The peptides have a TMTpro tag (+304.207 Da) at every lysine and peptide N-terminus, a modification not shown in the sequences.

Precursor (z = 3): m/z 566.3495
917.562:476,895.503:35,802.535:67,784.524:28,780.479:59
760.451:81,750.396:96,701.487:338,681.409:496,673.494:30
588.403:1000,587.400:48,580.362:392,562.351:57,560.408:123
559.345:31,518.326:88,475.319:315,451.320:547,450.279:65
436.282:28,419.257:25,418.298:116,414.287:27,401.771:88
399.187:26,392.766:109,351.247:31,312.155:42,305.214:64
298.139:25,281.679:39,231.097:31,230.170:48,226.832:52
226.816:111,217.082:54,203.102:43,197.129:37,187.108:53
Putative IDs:
  LGLLTDVTEK (very strong)
PTMs: only the fixed ones
Share of listed intensity explained: 80%
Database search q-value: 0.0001
Fragment matches: 451.320: y1; 580.362: y2; 681.409: y3; 780.479: y4; 895.503: y5; 418.298: b1; 475.319: b2; 588.403: b3; 701.487: b4; 802.535: b5; 917.562: b6; 562.351: y2-H2O; 281.679: y2-H2O²⁺; 784.524: b5-H2O; 560.408: a3; 673.494: a4; 203.102: int(TE-CO); 217.082: int(TD); 231.097: int(TE); 305.214: cleaved tag

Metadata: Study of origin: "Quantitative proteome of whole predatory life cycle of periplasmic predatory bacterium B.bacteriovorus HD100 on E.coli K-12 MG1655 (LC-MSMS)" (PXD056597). Taxonomy: Bdellovibrio bacteriovorus HD100. Sample conditions: strain: HD100 and K-12 MG1655; material: cell pellet; genotype: wild type; medium: Ca/HEPES buffer. Peptides were generated by digestion with trypsin. Source instrument: Orbitrap Fusion Lumos.